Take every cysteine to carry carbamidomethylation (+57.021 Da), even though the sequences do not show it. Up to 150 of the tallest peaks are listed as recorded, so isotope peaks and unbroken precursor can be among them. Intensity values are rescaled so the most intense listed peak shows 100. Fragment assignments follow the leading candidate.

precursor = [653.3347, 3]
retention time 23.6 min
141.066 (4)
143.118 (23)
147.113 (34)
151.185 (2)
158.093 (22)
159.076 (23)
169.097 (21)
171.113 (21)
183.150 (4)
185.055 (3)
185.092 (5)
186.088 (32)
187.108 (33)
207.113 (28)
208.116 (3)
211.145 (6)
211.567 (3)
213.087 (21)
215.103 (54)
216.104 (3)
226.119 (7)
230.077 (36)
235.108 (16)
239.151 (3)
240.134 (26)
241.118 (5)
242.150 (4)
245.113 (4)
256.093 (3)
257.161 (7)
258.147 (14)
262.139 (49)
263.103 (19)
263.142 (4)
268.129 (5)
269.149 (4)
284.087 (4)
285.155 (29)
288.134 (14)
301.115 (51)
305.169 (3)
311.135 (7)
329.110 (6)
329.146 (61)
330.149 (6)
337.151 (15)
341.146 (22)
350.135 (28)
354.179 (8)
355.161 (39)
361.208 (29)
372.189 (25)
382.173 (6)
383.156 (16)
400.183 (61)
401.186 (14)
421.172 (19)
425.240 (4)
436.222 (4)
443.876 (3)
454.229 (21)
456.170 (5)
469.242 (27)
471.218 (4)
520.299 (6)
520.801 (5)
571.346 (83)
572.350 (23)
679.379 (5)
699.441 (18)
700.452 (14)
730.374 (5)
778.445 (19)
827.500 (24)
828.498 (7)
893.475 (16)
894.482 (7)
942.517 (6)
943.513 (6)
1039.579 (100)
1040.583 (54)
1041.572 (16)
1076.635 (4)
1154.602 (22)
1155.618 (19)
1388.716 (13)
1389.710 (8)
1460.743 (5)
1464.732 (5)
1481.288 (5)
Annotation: y1 = 147.113, y2 = 262.139, y3 = 361.208, y5 = 571.346, y6 = 699.441, y7 = 827.500, y8 = 942.517, y9 = 1039.579, y9^2 = 520.299, y10 = 1154.602, y12 = 1388.716, y13^2 = 730.374, b2 = 215.103, b3 = 329.146, b4 = 400.183, y2-NH3 = 245.113, b3-H2O = 311.135, b4-H2O = 382.173, b4-NH3 = 383.156, a2 = 187.108, a4 = 372.189, int(AS-H2O) = 141.066, int(AV-CO) = 143.118, int(NA-CO) = 158.093, int(AS) = 159.076, int(AV) = 171.113, int(PI-CO) = 183.150, int(DP-CO) = 185.092, int(NA) = 186.088, int(SF-CO) = 207.113, int(PI) = 211.145, int(DP) = 213.087, int(DN) = 230.077, int(SF) = 235.108, int(VAS-H2O) = 240.134, int(AVA) = 242.150, int(QK) = 257.161, int(VAS) = 258.147, int(FD) = 263.103, int(NAV) = 285.155, int(DNA) = 301.115, int(PDQ) = 341.146, int(SFD) = 350.135, int(ASFD) = 421.172, int(PIVD) = 425.240, int(DPDQ) = 456.170, int(PDQK) = 469.242, int(PDQKPI) = 679.379, int(SF-CO) M+1 = 208.116, b2 M+1 = 216.104, y2 M+1 = 263.142, b3 M+1 = 330.149, b4 M+1 = 401.186, y9^2 M+1 = 520.801, y5 M+1 = 572.350, y7 M+1 = 828.498, y8 M+1 = 943.513, y9 M+1 = 1040.583, y12 M+1 = 1389.710
Proposed sequence: VDNAVASFDPDQKPIVDK 99%
Chemical formula: C86H136N22O30
Calculated mass: 1956.9793 Da
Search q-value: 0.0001
Measured neutral mass: 1956.982 Da
Order not fixed by the main ion series: V1-D2, S7-F8, P14-I15

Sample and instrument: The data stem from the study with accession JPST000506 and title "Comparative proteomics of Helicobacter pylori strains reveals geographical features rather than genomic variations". Sample details: organism: Helicobacter pylori. The proteins had been digested by trypsin.